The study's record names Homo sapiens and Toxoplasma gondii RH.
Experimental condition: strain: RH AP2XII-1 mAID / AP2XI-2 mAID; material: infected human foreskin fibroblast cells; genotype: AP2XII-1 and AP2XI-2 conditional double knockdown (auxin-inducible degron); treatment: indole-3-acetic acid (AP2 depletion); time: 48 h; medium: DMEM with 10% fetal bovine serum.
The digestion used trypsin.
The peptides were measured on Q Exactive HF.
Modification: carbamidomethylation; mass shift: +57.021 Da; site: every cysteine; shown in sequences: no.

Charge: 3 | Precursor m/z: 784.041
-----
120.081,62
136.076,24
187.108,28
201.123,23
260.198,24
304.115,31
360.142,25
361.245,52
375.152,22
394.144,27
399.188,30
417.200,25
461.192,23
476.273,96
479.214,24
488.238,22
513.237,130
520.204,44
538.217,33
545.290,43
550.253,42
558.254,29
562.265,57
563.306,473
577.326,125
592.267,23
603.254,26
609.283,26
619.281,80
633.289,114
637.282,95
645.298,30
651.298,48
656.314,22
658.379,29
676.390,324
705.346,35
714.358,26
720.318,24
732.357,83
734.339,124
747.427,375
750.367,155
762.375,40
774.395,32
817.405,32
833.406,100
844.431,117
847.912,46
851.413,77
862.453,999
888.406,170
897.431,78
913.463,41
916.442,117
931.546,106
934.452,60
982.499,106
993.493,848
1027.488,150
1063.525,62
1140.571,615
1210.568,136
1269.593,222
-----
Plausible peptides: {"VTASDYLTTEEFMDAISDTLK": "99%"}
Modifications: none; Calculated monoisotopic mass: 2349.0934 Da; Bond coverage: 14 of 20
Peak labels: 120.081 (immonium F) | 136.076 (immonium Y) | 201.123 (b2) | 260.198 (y2) | 304.115 (int(SDT)) | 360.142 (int(TEE)) | 361.245 (y3) | 375.152 (int(TASD)) | 394.144 (int(FMD)) | 417.200 (int(ISDT)) | 461.192 (int(TTEE)) | 476.273 (y4) | 479.214 (int(SDYL)) | 545.290 (y5-H2O) | 562.265 (y10-NH3++) | 563.306 (y5) | 619.281 (b6-H2O) | 637.282 (b6) | 658.379 (y6-H2O) | 676.390 (y6) | 732.357 (b7-H2O) | 747.427 (y7) | 750.367 (b7) | 833.406 (b8-H2O) | 851.413 (b8) | 862.453 (y8) | 934.452 (b9-H2O) | 993.493 (y9) | 1140.571 (y10) | 1269.593 (y11)